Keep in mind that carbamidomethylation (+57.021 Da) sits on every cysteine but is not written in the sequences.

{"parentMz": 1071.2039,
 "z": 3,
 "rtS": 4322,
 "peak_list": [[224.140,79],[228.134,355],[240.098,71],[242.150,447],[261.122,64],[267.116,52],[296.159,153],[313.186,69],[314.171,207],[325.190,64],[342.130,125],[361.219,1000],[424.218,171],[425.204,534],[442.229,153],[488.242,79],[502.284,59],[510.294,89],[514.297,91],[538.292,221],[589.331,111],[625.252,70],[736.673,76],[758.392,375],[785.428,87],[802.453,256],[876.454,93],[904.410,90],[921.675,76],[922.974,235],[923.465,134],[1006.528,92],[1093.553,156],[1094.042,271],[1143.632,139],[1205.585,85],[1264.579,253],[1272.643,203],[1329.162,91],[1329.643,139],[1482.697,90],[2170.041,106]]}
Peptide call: QIAELLQETPEDITDQEDLLDRGLDSVR, 90%
Formula: C135H223N37O53
Bonds covered: 9 of 27
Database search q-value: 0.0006
Stretches of unproven order: Q1-I2, L6-D12, I13-D15, Q16-D21, R22-G23, L24-D25, S26-R28
Annotated peaks:
361.219  y3
425.204  b4-NH3
242.150  b2
758.392  y13(2+)
802.453  y7
922.974  y16(2+)
538.292  b5-NH3
314.171  internal-IAE
424.218  b4-H2O
442.229  b4
296.159  b3-NH3
342.130  internal-PED
589.331  y5
1329.162  y23(2+)
785.428  y7-NH3
224.140  b2-H2O
313.186  b3

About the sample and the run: Recorded for this sample: organism: Bacillus sp. Proteins were proteolysed with trypsin.